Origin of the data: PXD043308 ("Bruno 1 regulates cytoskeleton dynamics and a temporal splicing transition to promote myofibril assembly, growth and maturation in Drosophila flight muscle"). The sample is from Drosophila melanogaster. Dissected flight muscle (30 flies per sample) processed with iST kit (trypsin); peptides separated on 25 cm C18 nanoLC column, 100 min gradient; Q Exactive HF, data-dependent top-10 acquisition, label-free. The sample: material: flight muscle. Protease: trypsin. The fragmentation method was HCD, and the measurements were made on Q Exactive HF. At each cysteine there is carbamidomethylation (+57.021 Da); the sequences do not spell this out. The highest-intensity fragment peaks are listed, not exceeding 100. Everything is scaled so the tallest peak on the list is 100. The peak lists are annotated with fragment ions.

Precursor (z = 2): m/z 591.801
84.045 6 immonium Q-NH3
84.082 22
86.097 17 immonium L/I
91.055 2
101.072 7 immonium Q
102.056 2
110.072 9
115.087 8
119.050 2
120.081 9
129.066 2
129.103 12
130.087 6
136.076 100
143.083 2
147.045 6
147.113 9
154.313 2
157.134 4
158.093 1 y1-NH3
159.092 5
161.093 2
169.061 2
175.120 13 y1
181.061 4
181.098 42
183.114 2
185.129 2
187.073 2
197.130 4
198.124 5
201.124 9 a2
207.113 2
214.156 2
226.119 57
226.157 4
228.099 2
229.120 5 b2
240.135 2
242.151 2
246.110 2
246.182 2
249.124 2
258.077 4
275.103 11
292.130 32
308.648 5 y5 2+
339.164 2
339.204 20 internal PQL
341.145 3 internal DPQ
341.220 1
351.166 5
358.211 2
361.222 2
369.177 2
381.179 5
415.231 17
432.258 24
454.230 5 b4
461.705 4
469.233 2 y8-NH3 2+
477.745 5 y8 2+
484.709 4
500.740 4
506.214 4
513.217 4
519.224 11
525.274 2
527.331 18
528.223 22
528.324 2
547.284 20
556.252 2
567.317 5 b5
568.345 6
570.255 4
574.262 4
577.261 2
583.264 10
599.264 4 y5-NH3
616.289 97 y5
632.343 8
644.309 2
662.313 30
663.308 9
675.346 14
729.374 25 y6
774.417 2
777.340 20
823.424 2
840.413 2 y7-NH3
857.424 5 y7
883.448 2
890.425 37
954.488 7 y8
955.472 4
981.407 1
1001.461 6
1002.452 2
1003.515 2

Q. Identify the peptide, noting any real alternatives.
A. LDPQLPPSCR
Estimated probability: 0.99
Looks chimeric with: YQLDDDASVR, charge 2, m/z 591.28; its peaks: 292.13 [b2] | 361.22 [y3] | 432.26 [y4] | 547.28 [y5] | 662.31 [y6] | 777.34 [y7] | 890.43 [y8]